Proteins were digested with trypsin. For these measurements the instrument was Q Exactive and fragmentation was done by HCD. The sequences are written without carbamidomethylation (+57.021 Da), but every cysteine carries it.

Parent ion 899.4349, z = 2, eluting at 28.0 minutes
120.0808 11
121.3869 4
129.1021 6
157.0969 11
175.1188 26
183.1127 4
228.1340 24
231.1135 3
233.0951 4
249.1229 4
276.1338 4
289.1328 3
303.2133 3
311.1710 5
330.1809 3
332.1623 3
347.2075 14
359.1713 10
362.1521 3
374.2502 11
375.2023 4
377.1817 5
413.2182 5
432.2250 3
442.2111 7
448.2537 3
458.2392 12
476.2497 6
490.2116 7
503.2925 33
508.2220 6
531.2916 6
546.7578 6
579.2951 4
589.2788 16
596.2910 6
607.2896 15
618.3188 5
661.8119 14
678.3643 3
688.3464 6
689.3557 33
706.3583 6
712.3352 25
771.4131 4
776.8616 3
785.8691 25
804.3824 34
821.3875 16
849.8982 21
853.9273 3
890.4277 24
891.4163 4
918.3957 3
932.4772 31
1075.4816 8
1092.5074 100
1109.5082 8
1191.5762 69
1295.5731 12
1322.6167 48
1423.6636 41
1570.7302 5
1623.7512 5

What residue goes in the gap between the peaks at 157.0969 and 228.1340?
Difference 71.0371, in line with alanine (A) (residue mass 71.0371).

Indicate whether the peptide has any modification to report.
Modifications to report: none.

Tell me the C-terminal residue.
Arginine (R)

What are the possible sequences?
VGAFTMVCKDADEAKR
Confidence: 0.99
Competing matches: none found

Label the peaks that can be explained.
y9 (1092.51), y10 (1191.58), y11 (1322.62), y12 (1423.66), y7 (804.38), y4 (503.29), y6 (689.36), y8 (932.48), y1 (175.12), y12^2 (712.34), y13^2 (785.87), b3 (228.13), precursor-H2O^2 (890.43), y15^2 (849.90), b6-H2O (589.28), y14^2 (821.39), b6 (607.29), a4 (347.21), y11^2 (661.81), b12 (1295.57), b5-H2O (458.24), y3 (374.25), b2 (157.10), imm. F (120.08), b10 (1109.51), y9-NH3 (1075.48), y10^2 (596.29), b5 (476.25), b7 (706.36), b7-H2O (688.35), a2 (129.10), y9^2 (546.76), y5 (618.32), b15 (1623.75), int GAFT (377.18), y13 (1570.73), a6 (579.30), b4 (375.20), int GAF (276.13), int FT (249.12), int TM (233.10), int TMV (332.16), int MV (231.11), y13-H2O^2 (776.86), int CK (289.13), y2 (303.21), a5 (448.25), a7 (678.36)

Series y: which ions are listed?
y1, y2, y3, y4, y5, y6, y7, y8, y9, y10, y11, y12, y13, y14 and y15.